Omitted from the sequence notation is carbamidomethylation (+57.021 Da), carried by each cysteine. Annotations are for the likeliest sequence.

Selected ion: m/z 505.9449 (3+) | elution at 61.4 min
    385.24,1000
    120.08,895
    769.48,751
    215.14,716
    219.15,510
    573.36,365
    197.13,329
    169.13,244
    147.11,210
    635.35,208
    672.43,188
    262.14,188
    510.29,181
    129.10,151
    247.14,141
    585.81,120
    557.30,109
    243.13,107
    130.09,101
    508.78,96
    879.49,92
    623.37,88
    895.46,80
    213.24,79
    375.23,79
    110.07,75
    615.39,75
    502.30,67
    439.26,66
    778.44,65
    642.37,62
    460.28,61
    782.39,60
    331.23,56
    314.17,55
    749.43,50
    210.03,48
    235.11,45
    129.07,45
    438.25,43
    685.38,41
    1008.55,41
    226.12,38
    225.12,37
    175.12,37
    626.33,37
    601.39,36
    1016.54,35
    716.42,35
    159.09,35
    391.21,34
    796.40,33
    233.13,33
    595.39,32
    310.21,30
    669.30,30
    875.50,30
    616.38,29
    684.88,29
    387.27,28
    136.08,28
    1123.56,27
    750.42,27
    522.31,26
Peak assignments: [(120.08, "imm F"), (219.15, "a2"), (147.11, "y1"), (635.35, "y11++"), (262.14, "y2"), (129.10, "y1-H2O"), (247.14, "b2"), (585.81, "y10++"), (557.30, "y9++"), (130.09, "y1-NH3"), (508.78, "y8++"), (879.49, "y7"), (375.23, "y3"), (110.07, "imm H"), (782.39, "b7-H2O"), (685.38, "y12++ iso1"), (626.33, "y11-H2O++"), (601.39, "y5"), (1016.54, "y8"), (716.42, "y6"), (391.21, "int VGPH"), (684.88, "y12++"), (136.08, "imm Y")]
Peptide matches:
1. FVVGPHYDILIDK [99%]
Chemical formula: C73H110N16O19 | Calculated monoisotopic mass: 1514.8133 Da | Precursor error: -0.3 ppm | Matched intensity: 38% | Source protein: UDP-glucuronosyltransferase (ugt5d1, D3XDB0) | Position in protein: 230-242 | Neutral mass: 1514.813 Da
Probably mixed in: EIPVLEAIK (2+), giving b2 243.13, y3 331.23, b4 439.26, y5 573.36, y6 672.43, y7 769.48

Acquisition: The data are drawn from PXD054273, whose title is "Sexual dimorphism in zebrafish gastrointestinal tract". The sample under study is from Danio rerio. Recorded for this sample: material: gastrointestinal tract. The proteins had been digested by trypsin. Run on Q Exactive HF, fragmented with HCD.